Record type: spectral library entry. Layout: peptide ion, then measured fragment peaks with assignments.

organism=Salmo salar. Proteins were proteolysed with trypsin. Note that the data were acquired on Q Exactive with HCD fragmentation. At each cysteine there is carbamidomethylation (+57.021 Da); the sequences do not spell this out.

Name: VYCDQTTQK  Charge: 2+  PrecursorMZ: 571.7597
1. 101.0715	0.03 immonium Q
2. 110.0717	0.35
3. 122.0714	0.04
4. 129.1024	0.21 y1-H2O
5. 130.0864	0.11 y1-NH3
6. 133.0430	0.13 immonium C(cam)
7. 136.0758	1.00 immonium Y
8. 147.1129	0.18 y1
9. 156.0768	0.09
10. 166.0610	0.07
11. 166.0973	0.03
12. 167.0928	0.14
13. 181.0971	0.06
14. 193.1089	0.03
15. 195.0880	0.27
16. 204.0768	0.03
17. 211.1199	0.06
18. 221.1035	0.04
19. 222.0875	0.13
20. 230.1134	0.04
21. 235.1443	0.59 a2
22. 239.1140	0.69
23. 253.0945	0.05
24. 257.1613	0.03 y2-H2O
25. 258.1455	0.05 y2-NH3
26. 263.1393	0.09 b2
27. 266.1615	0.18
28. 275.1710	0.04 y2
29. 276.0653	0.05
30. 280.1116	0.03
31. 284.1718	0.36
32. 298.0979	0.04
33. 301.1867	0.03
34. 308.1071	0.04
35. 324.1025	0.04
36. 376.2198	0.09 y3
37. 399.1450	0.12
38. 399.1980	0.05
39. 404.1233	0.04 CDQ internal
40. 440.6947	0.03 y7++
41. 449.1872	0.03
42. 458.1919	0.03
43. 462.7112	0.08
44. 471.7169	0.11
45. 477.2671	0.07 y4
46. 495.7159	0.03
47. 513.2365	0.11
48. 522.2440	0.24
49. 546.2125	0.04
50. 588.3000	0.05 y5-NH3
51. 605.3235	0.06 y5
52. 631.2650	0.03
53. 645.3315	0.04
54. 659.2573	0.07
55. 677.2656	0.03
56. 720.3519	0.14 y6
57. 760.3099	0.10
58. 787.3578	0.09
59. 788.3478	0.06
60. 805.3671	0.24
61. 863.3599	0.04 y7-NH3
62. 880.3839	0.34 y7
63. 916.3734	0.02
64. 1043.4492	0.05 y8
Certainty: 99%

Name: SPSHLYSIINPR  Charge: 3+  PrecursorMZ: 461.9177
1. 110.0716	0.42 immonium H
2. 112.0875	0.05 immonium R-NH3
3. 120.0812	0.12
4. 129.1023	0.14
5. 136.0758	0.61 immonium Y
6. 136.5898	0.05 y2++
7. 143.1179	0.05
8. 147.1131	0.06
9. 157.0972	0.22 a2
10. 158.0929	0.08 y1-NH3
11. 167.0552	0.08
12. 173.1286	0.16 SI-CO internal
13. 175.1192	0.49 y1
14. 183.1126	0.05 SI-H2O internal
15. 185.0914	0.05 b2
16. 199.1807	0.20
17. 201.1241	0.10 SI internal
18. 202.1182	0.06
19. 223.1546	0.08 HL-CO internal
20. 225.0984	0.16 SH internal
21. 228.1347	0.14 IN internal
22. 250.1529	0.06 y4++
23. 251.1032	0.05 YS internal
24. 251.1503	0.17 HL internal
25. 255.1448	0.30 y2-NH3
26. 272.1716	0.50 y2
27. 285.6553	0.10
28. 299.6534	0.05
29. 320.1700	0.07 SHL-H2O internal
30. 322.1514	0.07 PSH internal
31. 329.1715	0.22
32. 334.1652	0.05 b6-H2O++
33. 338.1815	0.11 SHL internal
34. 343.1701	0.05 b6++
35. 359.0290	0.79
36. 369.1875	0.18 y3-NH3
37. 377.6786	0.05 b7-H2O++
38. 381.1877	0.05 a4
39. 386.2149	0.64 y3
40. 391.1720	0.05 b4-H2O
41. 409.1837	0.14 b4
42. 420.2258	0.06
43. 421.1941	0.08
44. 429.0881	0.27
45. 429.2289	0.05
46. 432.2318	0.12
47. 435.2350	0.06 PSHL internal
48. 494.2717	0.09 a5
49. 499.2991	1.00 y4
50. 522.2700	0.18 b5
51. 591.2841	0.05
52. 612.3845	0.19 y5
53. 667.3192	0.05 b6-H2O
54. 685.3280	0.11 b6
55. 699.4152	0.25 y6
56. 754.3503	0.16 b7-H2O
57. 772.3591	0.17 b7
58. 781.4423	0.06
59. 862.4761	0.14 y7
60. 867.4311	0.07 b8-H2O
61. 885.4443	0.05 b8
62. 904.4230	0.06
63. 975.5530	0.05 y8
64. 976.5697	0.05
Certainty: 99%